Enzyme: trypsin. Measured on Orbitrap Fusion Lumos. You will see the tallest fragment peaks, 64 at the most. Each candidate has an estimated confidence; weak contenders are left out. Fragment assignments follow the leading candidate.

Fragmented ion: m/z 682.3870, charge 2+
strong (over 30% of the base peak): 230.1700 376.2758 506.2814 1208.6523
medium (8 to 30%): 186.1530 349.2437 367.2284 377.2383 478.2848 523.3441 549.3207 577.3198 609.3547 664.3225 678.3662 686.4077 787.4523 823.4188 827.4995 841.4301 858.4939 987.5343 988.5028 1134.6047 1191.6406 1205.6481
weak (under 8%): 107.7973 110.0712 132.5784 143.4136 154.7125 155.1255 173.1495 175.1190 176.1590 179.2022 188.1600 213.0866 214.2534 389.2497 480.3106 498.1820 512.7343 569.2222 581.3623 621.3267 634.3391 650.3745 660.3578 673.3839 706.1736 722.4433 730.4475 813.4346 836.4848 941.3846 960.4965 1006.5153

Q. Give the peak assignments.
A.
230.1700: intact tag
376.2758: y1
506.2814: b2
858.4939: y5
678.3662: b4
523.3441: y2
686.4077: y3
577.3198: b3
377.2383: b1
841.4301: b5
349.2437: a1
987.5343: y6
787.4523: y4
823.4188: b5-H2O
988.5028: b6
478.2848: a2
549.3207: a3
673.3839: p-H2O++
650.3745: a4
660.3578: b4-H2O
813.4346: a5
960.4965: a6

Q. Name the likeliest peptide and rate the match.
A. [+229.1629]-FEATYFK[+229.1629], very high

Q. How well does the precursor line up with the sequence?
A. The theoretical m/z is 682.3867, which gives an error of +0.4 ppm.

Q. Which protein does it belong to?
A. Propionate--CoA ligase (ACSS2, A0A8C0RQA0), residues 549 to 555.